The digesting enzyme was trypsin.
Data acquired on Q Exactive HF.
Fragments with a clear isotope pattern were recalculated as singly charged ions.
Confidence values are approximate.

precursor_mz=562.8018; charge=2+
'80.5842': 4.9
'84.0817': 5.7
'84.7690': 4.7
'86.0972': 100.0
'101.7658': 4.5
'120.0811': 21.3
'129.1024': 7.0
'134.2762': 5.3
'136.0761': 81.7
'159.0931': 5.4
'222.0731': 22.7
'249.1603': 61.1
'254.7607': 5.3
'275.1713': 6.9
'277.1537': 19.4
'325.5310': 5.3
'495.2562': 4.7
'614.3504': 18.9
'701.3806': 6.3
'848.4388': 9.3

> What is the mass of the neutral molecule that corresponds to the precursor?
The expression (m/z − 1.00728) × 2 evaluates to 1123.589 Da.

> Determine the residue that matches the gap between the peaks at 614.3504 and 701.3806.
With a residue mass of 87.0320, serine (S) matches the gap of 87.0302.

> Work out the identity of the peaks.
275.1713,y2 +QK
614.3504,y5 +PLE
701.3806,y6 +S
848.4388,y7 +F
277.1537,b2 +LY
129.1024,y1-H2O
249.1603,a2
84.0817,imm K-NH3
86.0972,imm L/I
120.0811,imm F
136.0761,imm Y

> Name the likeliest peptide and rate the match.
LYFSPLEQK [99%]

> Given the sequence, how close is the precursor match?
The expected m/z is 562.8030, making the error -2.1 ppm.

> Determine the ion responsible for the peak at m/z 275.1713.
At m/z 275.1713 the ion is y2, which denotes the last 2 residues (QK), charge 1+.

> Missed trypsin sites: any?
No missed sites.

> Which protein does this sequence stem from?
S-adenosyl-L-methionine-dependent methyltransferase (SMACR_12884, A0A8S8ZBU3), residues 124 to 132; it is shared, with other genes numbering 1.